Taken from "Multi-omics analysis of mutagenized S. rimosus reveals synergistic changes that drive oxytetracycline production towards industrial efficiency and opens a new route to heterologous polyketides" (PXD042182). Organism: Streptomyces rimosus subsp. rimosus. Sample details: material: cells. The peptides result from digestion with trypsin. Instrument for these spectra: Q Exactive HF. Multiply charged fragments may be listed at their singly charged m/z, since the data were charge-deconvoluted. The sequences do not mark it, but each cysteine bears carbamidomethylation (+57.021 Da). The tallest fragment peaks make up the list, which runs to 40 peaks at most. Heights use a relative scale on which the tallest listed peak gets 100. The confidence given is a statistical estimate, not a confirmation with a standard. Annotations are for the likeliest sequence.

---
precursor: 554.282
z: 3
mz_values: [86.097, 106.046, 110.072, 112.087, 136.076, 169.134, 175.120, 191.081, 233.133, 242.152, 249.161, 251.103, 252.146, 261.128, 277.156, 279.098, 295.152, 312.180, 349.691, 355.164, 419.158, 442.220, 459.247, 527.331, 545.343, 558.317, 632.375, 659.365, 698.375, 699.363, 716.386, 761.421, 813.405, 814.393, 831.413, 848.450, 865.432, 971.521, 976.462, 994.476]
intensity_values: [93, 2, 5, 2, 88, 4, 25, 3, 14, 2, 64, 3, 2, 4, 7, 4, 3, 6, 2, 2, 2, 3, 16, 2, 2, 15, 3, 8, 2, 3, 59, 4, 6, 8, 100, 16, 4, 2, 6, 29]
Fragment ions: 86.097 (imm. L/I); 110.072 (imm. H)
Peptide: TFTPVSGVNLSHMTK(ac) [less likely, 25%]; or (ac)-TFTPVSGVNLSHMTK [less likely, 5%]
The doubt is over which residue is modified.